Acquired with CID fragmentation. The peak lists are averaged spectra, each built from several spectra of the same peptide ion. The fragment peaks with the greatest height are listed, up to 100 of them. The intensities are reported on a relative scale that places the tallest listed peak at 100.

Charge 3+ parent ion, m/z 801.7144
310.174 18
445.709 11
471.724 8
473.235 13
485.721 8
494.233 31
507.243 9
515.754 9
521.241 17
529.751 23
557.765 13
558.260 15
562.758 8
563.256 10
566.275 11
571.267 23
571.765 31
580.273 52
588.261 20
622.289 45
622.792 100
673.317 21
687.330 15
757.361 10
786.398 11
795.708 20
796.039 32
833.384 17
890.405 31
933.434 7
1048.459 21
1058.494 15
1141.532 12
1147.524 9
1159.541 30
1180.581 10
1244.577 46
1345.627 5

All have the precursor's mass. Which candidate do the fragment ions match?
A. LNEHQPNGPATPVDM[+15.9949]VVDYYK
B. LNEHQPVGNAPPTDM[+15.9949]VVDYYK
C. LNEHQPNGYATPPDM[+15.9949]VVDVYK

Best fit: A
Match counts for b and y ions: 22 for A, 9 for B and 8 for C.

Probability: 99%
Labelled peaks: 310.17 [y2], 473.24 [y3], 588.26 [y4], 687.33 [y5], 786.40 [y6], 933.43 [y7], 1048.46 [y8], 1147.52 [y9], 1244.58 [y10], 622.79 [y10²⁺], 1345.63 [y11], 673.32 [y11²⁺], 757.36 [y13²⁺], 494.23 [b4], 622.29 [b5], 833.38 [b7], 890.41 [b8], 445.71 [b8²⁺], 1058.49 [b10], 529.75 [b10²⁺], 1159.54 [b11], 580.27 [b11²⁺], 1180.58 [y10-CH4SO], 485.72 [b9-NH3²⁺], 521.24 [b10-NH3²⁺], 1141.53 [b11-H2O], 571.27 [b11-H2O²⁺], 571.77 [b11-NH3²⁺], 795.71 [precursor-H2O³⁺], 796.04 [precursor-NH3³⁺], 558.26 [internal-PVDM[+15.9949]V]